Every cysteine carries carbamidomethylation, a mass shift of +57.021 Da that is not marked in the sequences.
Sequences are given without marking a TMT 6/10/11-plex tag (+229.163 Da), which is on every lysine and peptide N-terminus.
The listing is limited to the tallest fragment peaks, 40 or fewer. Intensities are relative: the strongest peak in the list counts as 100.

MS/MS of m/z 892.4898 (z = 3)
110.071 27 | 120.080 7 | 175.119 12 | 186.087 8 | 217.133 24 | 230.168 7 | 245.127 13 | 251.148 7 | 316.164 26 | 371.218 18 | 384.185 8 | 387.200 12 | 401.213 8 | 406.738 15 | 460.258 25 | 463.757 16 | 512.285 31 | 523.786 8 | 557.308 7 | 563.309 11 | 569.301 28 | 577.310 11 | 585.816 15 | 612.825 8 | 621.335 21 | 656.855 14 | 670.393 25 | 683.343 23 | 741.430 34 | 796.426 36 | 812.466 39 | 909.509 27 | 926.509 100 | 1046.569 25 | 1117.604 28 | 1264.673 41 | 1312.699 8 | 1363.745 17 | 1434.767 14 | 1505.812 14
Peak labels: 175.119 (y1 +R), 401.213 (y3 +PE), 569.301 (y5 +PA), 683.343 (y6 +N), 796.426 (y7 +L), 909.509 (y8 +L), 1046.569 (y9 +H), 523.786 (y9(2+)), 1117.604 (y10 +A), 1264.673 (y11 +F), 1363.745 (y12 +V), 1434.767 (y13 +A), 1505.812 (y14 +A), 460.258 (b2 +TE), 557.308 (b3 +P), 670.393 (b4 +L), 741.430 (b5 +A), 812.466 (b6 +A), 926.509 (b7 +N), 1312.699 (b11), 384.185 (y3-NH3), 186.087 (int AN), 217.133 (int PF-CO), 245.127 (int PF), 251.148 (int HL), 316.164 (int PFA), 387.200 (int PFAA), 110.071 (H immonium), 120.080 (F immonium), 230.168 (tag ion)
Interpretation: TEPLAANPFAAVFAHLLNPAPER (prob. 99%)
Mods: only the fixed ones; Theoretical neutral mass: 2674.4434 Da; Backbone bonds with an ion: 18 of 22; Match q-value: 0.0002; Protein's organism: Gallus gallus; Order not shown by the fragments: T1-E2, P8-F9, P19-A20, P21-E22

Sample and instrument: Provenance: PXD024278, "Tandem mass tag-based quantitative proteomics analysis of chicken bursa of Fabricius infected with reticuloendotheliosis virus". The sample is from Gallus gallus. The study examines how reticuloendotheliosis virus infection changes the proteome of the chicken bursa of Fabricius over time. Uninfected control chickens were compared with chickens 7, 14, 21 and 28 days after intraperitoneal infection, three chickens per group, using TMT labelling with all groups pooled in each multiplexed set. Protein cleavage by trypsin. Acquired on Q Exactive Plus with HCD.